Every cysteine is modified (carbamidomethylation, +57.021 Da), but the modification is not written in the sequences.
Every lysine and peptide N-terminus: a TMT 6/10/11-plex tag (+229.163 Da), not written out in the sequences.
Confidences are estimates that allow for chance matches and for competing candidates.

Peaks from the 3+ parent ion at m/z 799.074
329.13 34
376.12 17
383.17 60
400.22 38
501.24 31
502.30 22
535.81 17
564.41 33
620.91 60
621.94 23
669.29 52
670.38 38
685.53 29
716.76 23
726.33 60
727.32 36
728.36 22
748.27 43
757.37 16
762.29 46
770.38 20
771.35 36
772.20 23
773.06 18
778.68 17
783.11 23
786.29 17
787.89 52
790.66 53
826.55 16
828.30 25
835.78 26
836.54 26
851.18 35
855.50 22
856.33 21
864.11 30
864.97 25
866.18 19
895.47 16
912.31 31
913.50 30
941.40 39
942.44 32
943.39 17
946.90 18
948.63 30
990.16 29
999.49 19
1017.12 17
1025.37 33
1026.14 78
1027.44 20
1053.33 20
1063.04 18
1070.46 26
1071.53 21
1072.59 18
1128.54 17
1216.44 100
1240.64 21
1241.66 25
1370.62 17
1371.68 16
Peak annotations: 329.13 (y3+); 400.22 (y4+); 501.24 (y5+); 669.29 (y7+); 726.33 (y8+); 757.37 (b5+); 828.30 (b6+); 941.40 (b7+); 1070.46 (b8+); 1240.64 (b10+); 685.53 (b11++); 771.35 (b13++); 864.11 (b15++); 383.17 (y4-NH3+); 826.55 (b14-H2O++); 912.31 (y10+ or b16++); 727.32 (y8+ iso1); 1071.53 (b8+ iso1)
Candidate: GPELMAIEGLENGEGPATAGPR
Probability correct: 99%
Close rivals: n/a
Modified residues: only the fixed ones
Molecular formula: C99[13C]4H168N27[15N]O35S
Calculated monoisotopic mass: 2394.2052 Da
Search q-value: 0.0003
Protein match: Caskin-2 (CASKIN2, Q8WXE0)
Protein positions: 642-663
Observed mass: 2394.200 Da
Stretches of unproven order: G1-M5, G9-L10, N12-G13, P16-A17, G20-R22

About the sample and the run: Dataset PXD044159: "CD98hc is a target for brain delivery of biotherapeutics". Species sampled: Homo sapiens. Protein digestion was performed with trypsin. Precursors were fragmented using CID; instrument: Orbitrap Fusion. Fragments were measured at unit resolution, so match them within 0.5 m/z.